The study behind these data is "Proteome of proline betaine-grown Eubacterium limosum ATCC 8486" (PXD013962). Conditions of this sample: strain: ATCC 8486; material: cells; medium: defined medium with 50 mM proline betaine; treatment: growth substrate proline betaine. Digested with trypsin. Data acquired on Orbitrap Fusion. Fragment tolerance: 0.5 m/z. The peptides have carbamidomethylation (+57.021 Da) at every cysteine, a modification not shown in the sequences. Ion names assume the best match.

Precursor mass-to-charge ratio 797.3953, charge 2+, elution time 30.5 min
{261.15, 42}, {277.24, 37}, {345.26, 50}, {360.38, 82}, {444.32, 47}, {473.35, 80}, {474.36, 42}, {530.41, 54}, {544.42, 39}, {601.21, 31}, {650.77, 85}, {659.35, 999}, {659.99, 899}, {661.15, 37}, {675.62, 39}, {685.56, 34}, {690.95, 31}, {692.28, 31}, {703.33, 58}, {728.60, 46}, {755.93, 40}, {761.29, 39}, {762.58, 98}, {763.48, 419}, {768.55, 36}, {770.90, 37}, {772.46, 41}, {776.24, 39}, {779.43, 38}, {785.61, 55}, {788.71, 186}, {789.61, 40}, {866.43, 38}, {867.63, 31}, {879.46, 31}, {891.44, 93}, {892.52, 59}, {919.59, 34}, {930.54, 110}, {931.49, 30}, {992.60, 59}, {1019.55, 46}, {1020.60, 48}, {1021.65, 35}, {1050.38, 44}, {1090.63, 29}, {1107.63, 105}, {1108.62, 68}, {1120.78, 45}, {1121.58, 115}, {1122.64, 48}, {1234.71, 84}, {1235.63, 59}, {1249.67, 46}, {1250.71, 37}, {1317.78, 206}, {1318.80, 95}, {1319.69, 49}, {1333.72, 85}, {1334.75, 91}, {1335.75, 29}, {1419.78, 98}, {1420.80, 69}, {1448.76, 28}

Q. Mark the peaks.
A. 261.15 -> y2 +NK, 360.38 -> y3 +V, 473.35 -> y4 +L, 544.42 -> y5 +A, 891.44 -> y8 +SEM, 1020.60 -> y9 +E, 1107.63 -> y10 +S, 1317.78 -> y12 +PL, 659.35 -> y12^2+, 277.24 -> b2 +FE, 703.33 -> b6, 919.59 -> b8 +SE, 1121.58 -> b10 +MA, 1234.71 -> b11 +L, 1333.72 -> b12 +V, 1090.63 -> y10-NH3, 772.46 -> b7-H2O, 1419.78 -> a13, 788.71 -> prec-H2O^2+, 892.52 -> y8 13C, 1021.65 -> y9 13C, 1108.62 -> y10 13C, 1122.64 -> b10 13C, 1235.63 -> b11 13C, 1318.80 -> y12 13C

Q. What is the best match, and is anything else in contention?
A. FEPLSESEMALVNK
P(correct): 99%

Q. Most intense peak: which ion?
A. m/z 659.35: y12^2+, the last 12 residues (PLSESEMALVNK), charge 2+.

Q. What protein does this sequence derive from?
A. Fe-S oxidoreductase (B2M23_10615, A0AAC9QUK7), residues 269 to 282; the same sequence is also encoded elsewhere (other genes: 2).

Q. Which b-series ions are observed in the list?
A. b2, b6, b8, b10, b11 and b12.

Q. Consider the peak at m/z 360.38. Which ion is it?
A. m/z 360.38 represents y3, namely the last 3 residues (VNK), charge 1+.